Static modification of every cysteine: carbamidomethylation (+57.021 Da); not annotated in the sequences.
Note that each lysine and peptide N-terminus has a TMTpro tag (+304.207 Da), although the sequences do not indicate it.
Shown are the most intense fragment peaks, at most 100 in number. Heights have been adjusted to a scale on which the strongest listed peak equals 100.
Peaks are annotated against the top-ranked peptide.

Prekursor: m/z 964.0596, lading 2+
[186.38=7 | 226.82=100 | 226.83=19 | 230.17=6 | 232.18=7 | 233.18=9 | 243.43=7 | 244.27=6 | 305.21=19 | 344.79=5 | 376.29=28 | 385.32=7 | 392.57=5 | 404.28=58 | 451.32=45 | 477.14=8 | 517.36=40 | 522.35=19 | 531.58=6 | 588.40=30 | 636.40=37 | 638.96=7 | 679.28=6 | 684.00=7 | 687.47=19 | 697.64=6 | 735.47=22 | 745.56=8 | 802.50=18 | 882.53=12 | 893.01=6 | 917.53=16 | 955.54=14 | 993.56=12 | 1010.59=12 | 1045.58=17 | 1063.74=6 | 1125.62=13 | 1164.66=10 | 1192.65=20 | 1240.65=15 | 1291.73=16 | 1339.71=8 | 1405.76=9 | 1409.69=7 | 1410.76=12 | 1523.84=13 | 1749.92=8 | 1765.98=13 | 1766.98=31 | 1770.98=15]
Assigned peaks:
451.32 → y1
522.35 → y2
636.40 → y3
735.47 → y4
882.53 → y5
1010.59 → y6
1125.62 → y7
1240.65 → y8
1339.71 → y9
1410.76 → y10
1523.84 → y11
404.28 → b1
517.36 → b2
588.40 → b3
687.47 → b4
802.50 → b5
917.53 → b6
1045.58 → b7
1192.65 → b8
1291.73 → b9
1405.76 → b10
993.56 → y6-NH3
376.29 → a1
955.54 → prec-NH3^2
305.21 → intact tag
Candidate sequences:
  VIAVDDQFVNAK, probability 0.99
Formula: C75[13C]14H145N17[15N]4O25
Error: -1.3 ppm
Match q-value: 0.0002

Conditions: Proteolysis was carried out with trypsin. Run on Orbitrap Fusion Lumos.